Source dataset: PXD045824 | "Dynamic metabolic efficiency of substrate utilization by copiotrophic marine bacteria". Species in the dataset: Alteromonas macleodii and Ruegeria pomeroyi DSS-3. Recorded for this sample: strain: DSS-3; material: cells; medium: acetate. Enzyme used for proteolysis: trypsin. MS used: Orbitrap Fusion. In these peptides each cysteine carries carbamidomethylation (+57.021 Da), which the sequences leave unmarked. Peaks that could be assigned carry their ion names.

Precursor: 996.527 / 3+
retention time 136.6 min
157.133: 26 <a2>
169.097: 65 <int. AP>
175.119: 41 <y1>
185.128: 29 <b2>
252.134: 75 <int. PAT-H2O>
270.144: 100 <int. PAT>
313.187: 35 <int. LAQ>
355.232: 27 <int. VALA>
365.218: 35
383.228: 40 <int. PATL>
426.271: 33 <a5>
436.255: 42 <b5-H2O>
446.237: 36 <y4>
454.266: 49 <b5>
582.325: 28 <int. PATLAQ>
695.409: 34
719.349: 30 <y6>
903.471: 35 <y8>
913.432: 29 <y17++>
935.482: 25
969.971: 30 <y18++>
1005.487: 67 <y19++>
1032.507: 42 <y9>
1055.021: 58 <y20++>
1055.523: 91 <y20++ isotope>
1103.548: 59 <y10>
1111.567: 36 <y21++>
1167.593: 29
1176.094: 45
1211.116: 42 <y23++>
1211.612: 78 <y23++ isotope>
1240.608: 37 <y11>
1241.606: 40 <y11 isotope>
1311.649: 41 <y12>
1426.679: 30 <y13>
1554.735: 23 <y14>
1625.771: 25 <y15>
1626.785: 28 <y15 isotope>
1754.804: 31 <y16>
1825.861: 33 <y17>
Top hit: IAPATLAQLVALAEAQDAHAEALCLGVDR (98%)
Modified residues: only the fixed ones
Calculated mass: 2986.5546 Da
Explained intensity: 90%
Cleavages seen: 20 of 28
Source protein: Universal stress protein family protein (SPO3527, Q5LMN6)
Protein positions: 15-43
Protein's organism: Ruegeria pomeroyi
Order taken from the database: I1-A2, P3-T5, A7-Q8, A22-L23, C24-L25, G26-D28